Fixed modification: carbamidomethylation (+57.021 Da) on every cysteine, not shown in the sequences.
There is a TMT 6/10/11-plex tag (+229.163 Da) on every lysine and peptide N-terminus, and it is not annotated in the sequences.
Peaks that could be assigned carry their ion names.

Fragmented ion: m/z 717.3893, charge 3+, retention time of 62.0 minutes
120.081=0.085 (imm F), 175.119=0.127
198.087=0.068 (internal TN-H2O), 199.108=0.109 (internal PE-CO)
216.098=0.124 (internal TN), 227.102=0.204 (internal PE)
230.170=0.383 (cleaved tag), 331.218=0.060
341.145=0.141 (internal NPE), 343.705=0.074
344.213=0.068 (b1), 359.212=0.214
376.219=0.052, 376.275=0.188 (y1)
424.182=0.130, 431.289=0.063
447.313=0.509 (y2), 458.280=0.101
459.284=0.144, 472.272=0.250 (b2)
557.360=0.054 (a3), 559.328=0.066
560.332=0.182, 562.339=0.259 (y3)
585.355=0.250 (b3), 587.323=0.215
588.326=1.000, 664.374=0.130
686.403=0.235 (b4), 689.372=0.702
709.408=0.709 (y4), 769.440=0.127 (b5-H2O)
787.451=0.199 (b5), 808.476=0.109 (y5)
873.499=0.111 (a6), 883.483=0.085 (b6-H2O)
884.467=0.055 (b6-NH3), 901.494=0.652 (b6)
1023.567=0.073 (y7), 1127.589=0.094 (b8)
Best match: NQLTTNPENTVFDAK
Confidence in the match: 99%
Close rivals: -
Intensity explained: 61%
Protein's organism: Drosophila melanogaster
Neutral mass: 2149.146 Da
Order not shown by the fragments: P7-E8, N9-T10

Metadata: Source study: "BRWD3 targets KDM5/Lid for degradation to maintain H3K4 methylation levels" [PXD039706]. Species of origin: Drosophila melanogaster. Sample conditions: material: embryos; time: 18-24 h after egg laying; extract: anti-HA immunoprecipitation; mixed conditions: BRWD3-HA IP and Oregon-R control IP, 3 replicates each. The proteins underwent trypsin digestion. MS/MS on Orbitrap Fusion, fragmentation by HCD.